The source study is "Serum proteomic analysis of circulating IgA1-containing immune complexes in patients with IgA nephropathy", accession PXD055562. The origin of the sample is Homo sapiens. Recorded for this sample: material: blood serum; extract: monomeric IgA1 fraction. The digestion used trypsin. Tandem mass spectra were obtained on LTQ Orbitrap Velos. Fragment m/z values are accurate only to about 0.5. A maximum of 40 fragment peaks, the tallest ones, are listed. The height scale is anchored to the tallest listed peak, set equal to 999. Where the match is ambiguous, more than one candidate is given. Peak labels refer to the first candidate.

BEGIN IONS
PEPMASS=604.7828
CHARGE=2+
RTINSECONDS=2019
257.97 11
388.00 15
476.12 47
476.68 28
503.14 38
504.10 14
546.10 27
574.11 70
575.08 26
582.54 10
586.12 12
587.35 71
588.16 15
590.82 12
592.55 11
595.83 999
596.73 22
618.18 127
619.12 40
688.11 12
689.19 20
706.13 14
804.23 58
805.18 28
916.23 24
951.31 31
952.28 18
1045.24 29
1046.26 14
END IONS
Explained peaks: 503.14 -> y4; 618.18 -> y5; 804.23 -> y6; 951.31 -> y7; 476.12 -> y7^2; 706.13 -> b5; 388.00 -> b3-NH3; 574.11 -> b4-NH3; 688.11 -> b5-H2O; 916.23 -> b7-NH3; 1045.24 -> b8-NH3; 595.83 -> p-H2O^2; 504.10 -> y4 13C; 575.08 -> b4-NH3 13C; 619.12 -> y5 13C; 805.18 -> y6 13C; 952.28 -> y7 13C; 1046.26 -> b8-NH3 13C
Peptide candidates:
- QEFWDNLEK: 0.99
Modified residues: none
Formula: C55H77N13O18
Calculated mass: 1207.5510 Da
Explained intensity: 87%
Bond coverage: 4 of 8
Precursor neutral mass: 1207.551 Da
Specificity: one end was not made by the enzyme
Order taken from the database: Q1-E2, N6-K9